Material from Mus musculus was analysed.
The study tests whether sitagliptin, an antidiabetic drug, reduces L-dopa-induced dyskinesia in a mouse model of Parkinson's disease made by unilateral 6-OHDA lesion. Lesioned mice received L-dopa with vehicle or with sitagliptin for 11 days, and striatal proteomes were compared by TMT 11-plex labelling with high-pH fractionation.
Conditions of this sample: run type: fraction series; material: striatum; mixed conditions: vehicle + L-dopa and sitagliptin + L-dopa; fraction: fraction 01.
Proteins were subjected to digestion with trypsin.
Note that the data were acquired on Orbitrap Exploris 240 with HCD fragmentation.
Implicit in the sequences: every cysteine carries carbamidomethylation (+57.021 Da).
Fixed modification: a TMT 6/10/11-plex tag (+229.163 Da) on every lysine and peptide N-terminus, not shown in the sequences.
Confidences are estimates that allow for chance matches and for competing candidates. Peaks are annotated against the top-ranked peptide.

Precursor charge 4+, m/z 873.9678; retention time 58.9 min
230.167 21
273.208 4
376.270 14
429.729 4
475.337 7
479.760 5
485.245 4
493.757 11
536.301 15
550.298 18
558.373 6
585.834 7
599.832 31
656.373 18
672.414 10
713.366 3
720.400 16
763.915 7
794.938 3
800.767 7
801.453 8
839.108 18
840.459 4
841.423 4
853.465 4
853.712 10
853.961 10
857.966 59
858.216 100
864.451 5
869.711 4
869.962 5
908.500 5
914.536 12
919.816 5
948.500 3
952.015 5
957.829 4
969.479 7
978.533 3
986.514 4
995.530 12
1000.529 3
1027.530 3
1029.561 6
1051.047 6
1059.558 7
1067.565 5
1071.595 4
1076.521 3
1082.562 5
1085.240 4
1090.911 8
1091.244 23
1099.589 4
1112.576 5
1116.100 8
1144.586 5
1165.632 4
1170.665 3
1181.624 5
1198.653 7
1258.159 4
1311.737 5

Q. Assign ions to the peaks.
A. 376.270: y1 +K; 475.337: y2 +V; 978.533: y6; 1027.530: y15 2+; 429.729: b6 2+; 986.514: b7 +Q; 493.757: b7 2+; 1099.589: b8 +I; 550.298: b8 2+; 1198.653: b9 +V; 599.832: b9 2+; 1311.737: b10 +I; 656.373: b10 2+; 720.400: b11 2+ +Q; 763.915: b12 2+ +S; 864.451: b15 2+ +SGG; 800.767: b19 3+; 1258.159: b20 2+ +D; 839.108: b20 3+; 919.816: b22 3+ +IE; 957.829: b23 3+ +N; 558.373: y3-CH4SO; 672.414: y4-CH4SO; 801.453: y5-CH4SO; 914.536: y6-CH4SO; 1029.561: y7-CH4SO; 1144.586: y8-CH4SO; 995.530: y15-CH4SO 2+; 713.366: b5-NH3; 841.423: b6-NH3; 969.479: b7-NH3; 485.245: b7-NH3 2+; 1082.562: b8-NH3; 1181.624: b9-NH3; 1071.595: a8; 1170.665: a9; 857.966: parent-CH4SO 4+; 869.711: parent-NH3 4+; 230.167: whole tag; 858.216: parent-CH4SO 4+ M+1; 869.962: parent-NH3 4+ M+1

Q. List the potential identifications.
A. GTGREQQIVIQSSGGLSKDDIENM(ox)VK 99%